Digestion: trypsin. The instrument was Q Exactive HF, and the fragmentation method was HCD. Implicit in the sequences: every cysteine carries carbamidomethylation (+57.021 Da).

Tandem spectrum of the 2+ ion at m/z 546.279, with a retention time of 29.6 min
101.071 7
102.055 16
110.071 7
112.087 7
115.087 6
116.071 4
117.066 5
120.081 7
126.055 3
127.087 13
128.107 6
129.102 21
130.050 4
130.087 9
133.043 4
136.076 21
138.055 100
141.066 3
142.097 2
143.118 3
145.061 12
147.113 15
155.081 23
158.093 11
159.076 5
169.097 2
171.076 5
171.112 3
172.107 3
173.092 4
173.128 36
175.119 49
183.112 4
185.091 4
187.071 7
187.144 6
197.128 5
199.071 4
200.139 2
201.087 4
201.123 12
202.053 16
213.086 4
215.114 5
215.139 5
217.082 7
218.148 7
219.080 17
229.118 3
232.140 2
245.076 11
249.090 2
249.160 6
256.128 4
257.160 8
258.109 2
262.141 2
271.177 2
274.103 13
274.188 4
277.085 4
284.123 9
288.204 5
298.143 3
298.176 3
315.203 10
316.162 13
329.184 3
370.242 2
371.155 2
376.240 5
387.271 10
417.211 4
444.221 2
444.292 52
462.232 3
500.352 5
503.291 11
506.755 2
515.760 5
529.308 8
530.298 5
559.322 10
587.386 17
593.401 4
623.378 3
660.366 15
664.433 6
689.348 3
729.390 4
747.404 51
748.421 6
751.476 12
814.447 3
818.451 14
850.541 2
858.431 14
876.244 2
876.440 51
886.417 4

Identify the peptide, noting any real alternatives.
SGEACSIVLR
Posterior probability: 0.99

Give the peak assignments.
747.40 -> y6 | 175.12 -> y1 | 587.39 -> y5 | 102.06 -> imm E | 818.45 -> y7 | 274.10 -> b3 | 145.06 -> b2 | 158.09 -> y1-NH3 | 387.27 -> y3 | 112.09 -> imm R-NH3 | 288.20 -> y2 | 500.35 -> y4 | 117.07 -> a2 | 133.04 -> imm C(cam) | 271.18 -> y2-NH3 | 370.24 -> y3-NH3 | 258.11 -> int(GEA)

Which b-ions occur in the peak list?
b2 and b3.